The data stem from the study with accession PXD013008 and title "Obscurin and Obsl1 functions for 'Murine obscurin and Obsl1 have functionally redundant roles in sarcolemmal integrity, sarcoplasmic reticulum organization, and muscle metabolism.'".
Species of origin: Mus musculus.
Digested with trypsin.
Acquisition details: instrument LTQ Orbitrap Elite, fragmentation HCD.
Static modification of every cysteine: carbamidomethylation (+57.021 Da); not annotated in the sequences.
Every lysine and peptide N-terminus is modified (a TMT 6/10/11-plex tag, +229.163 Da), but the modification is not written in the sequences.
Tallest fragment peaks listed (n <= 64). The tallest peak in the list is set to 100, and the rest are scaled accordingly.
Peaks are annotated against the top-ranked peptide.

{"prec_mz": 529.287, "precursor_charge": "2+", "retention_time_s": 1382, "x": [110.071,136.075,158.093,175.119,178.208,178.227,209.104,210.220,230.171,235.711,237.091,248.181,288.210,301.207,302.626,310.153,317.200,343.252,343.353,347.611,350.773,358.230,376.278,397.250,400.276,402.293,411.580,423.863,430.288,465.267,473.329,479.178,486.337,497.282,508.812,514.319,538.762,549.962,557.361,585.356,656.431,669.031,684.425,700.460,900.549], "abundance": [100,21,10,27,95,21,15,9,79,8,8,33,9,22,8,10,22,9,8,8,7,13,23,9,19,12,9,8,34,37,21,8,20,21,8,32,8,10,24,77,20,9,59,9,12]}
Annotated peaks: 237.09 -> y2+ +AM[+15.9949] | 343.25 -> b1+ +L | 400.28 -> b2+ +G | 514.32 -> b3+ +N | 585.36 -> b4+ +A | 684.43 -> b5+ +V | 310.15 -> y3-CH4SO+ | 557.36 -> a4+ | 656.43 -> a5+ | 110.07 -> imm(H) | 230.17 -> intact tag
Putative IDs:
  LGNAVHAM[+15.9949] (prob. 98%)
Modified residues: oxidation on M8 | Chemical formula: C42[13C]4H77N12[15N]O13S | Theoretical neutral mass: 1056.5589 Da | Intensity explained: 42% | Cleavages seen: 6 of 7 | From protein: Carnitine O-palmitoyltransferase 1, muscle isoform (Cpt1b, Q924X2) | Organism: Mus musculus | Order taken from the database: A7-M8